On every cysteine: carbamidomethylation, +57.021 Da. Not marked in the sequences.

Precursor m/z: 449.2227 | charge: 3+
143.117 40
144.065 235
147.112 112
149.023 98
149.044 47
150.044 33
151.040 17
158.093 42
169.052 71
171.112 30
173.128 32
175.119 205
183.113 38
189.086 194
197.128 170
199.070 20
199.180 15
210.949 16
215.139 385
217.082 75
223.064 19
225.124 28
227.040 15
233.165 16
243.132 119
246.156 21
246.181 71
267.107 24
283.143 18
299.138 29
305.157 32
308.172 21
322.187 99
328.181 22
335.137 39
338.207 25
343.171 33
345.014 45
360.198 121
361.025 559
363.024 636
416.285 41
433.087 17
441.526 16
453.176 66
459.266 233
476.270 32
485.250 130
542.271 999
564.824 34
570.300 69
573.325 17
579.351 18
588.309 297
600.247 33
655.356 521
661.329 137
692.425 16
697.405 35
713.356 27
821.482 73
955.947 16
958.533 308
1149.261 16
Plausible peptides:
1. GNYYFIEVNAR	confident
Modified residues: none | Formula: C62H88N16O18 | Calculated mass: 1344.6463 Da | Error: +0.0 ppm | Intensity explained: 15% | Protein match: Pyruvate carboxylase 1 (pyc-1, O17732) | Organism: Caenorhabditis elegans | Measured neutral mass: 1344.646 Da
Annotation:
143.117 40 ?
144.065 235 ?
147.112 112 ?
149.023 98 ?
149.044 47 ?
150.044 33 ?
151.040 17 ?
158.093 42 y1-NH3+
169.052 71 ?
171.112 30 ?
173.128 32 ?
175.119 205 y1+
183.113 38 ?
189.086 194 ?
197.128 170 ?
199.070 20 ?
199.180 15 ?
210.949 16 ?
215.139 385 ?
217.082 75 ?
223.064 19 ?
225.124 28 ?
227.040 15 ?
233.165 16 ?
243.132 119 ?
246.156 21 y2+
246.181 71 ?
267.107 24 ?
283.143 18 ?
299.138 29 ?
305.157 32 ?
308.172 21 ?
322.187 99 ?
328.181 22 ?
335.137 39 b3+
338.207 25 ?
343.171 33 y3-NH3+
345.014 45 ?
360.198 121 y3+
361.025 559 ?
363.024 636 ?
416.285 41 ?
433.087 17 ?
441.526 16 ?
453.176 66 ?
459.266 233 y4+
476.270 32 ?
485.250 130 ?
542.271 999 ?
564.824 34 ?
570.300 69 y5-H2O+
573.325 17 ?
579.351 18 ?
588.309 297 y5+
600.247 33 ?
655.356 521 ?
661.329 137 ?
692.425 16 ?
697.405 35 ?
713.356 27 ?
821.482 73 ?
955.947 16 ?
958.533 308 ?
1149.261 16 ?

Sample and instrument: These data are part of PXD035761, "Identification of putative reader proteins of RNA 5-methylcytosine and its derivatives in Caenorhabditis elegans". Sample species: Caenorhabditis elegans. The sample: material: whole worm lysate, RNA bait pulldown; time: gravid adult; medium: NGM plates with E. coli HB101. The peptides result from digestion with trypsin. The mass spectrometer used for acquisition was Q Exactive. The software merged each recognised isotope cluster into one peak at charge 1.